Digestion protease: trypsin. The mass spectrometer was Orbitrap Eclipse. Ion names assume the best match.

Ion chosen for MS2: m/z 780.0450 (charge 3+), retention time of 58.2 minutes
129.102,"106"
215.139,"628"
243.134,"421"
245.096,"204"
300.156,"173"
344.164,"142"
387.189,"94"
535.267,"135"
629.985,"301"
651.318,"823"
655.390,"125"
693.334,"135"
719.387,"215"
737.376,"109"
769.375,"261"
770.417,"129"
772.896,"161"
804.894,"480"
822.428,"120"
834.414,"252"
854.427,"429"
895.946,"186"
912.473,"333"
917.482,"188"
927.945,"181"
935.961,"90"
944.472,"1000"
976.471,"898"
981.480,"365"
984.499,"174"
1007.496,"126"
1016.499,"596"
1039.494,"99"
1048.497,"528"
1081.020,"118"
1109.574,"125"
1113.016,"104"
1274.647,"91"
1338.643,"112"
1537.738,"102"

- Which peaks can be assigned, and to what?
  y4	535.267
y6 +AI	719.387
y7 +D	834.414
y8 +F	981.480
y9 +K	1109.574
y11 +ND	1338.643
y13 +AQ	1537.738
y13++	769.375
y14++ +A	804.894
y15++ +V	854.427
y16++ +M[Oxidation]	927.945
y17++ +P	976.471
y19++ +GS	1048.497
y20++ +E	1113.016
b2 +LE	243.134
b3 +G	300.156
b4 +S	387.189
y6-CH4SO	655.390
y7-CH4SO	770.417
y8-CH4SO	917.482
y11-CH4SO	1274.647
y13-CH4SO++	737.376
y14-CH4SO++	772.896
y15-CH4SO++	822.428
y16-CH4SO++	895.946
y17-CH4SO++	944.472
y19-CH4SO++	1016.499
y19-H2O++	1039.494
y20-CH4SO++	1081.020
a2	215.139
internal PM[Oxidation]	245.096
internal PM[Oxidation]V	344.164

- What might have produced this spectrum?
  LEGSPM[Oxidation]VAAQNDKFDAIM[Oxidation]VNR
Est. probability: 99%